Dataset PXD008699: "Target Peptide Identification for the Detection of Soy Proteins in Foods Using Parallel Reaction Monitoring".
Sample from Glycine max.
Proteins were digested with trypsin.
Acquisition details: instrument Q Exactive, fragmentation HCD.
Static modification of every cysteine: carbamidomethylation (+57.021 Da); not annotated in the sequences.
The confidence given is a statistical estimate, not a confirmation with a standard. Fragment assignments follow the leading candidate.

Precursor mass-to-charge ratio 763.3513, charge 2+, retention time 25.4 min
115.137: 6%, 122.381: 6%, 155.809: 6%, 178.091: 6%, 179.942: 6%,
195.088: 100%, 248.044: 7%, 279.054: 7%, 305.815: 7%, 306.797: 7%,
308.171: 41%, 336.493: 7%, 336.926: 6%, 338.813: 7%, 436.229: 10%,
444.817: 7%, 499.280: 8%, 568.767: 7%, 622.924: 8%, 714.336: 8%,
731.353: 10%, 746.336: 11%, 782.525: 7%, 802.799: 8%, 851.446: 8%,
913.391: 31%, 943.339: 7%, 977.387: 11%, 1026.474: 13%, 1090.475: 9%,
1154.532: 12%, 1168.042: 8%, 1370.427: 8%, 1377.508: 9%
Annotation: y8 977.387 | y9 +I 1090.475 | b2 +GH 195.088 | b3 +L 308.171 | b4 +Q 436.229 | y8-CH4SO 913.391 | y9-CH4SO 1026.474 | y10-CH4SO 1154.532 | prec-CH4SO²⁺ 731.353
Proposed sequence: GHLQISCPHM[+15.9949]SSR
Est. probability: 0.90
Elemental formula: C61H100N22O20S2
Error: -3.0 ppm
Bonds covered: 4 of 12
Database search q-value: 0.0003
Residues the ladder does not order: G1-H2, S6-R13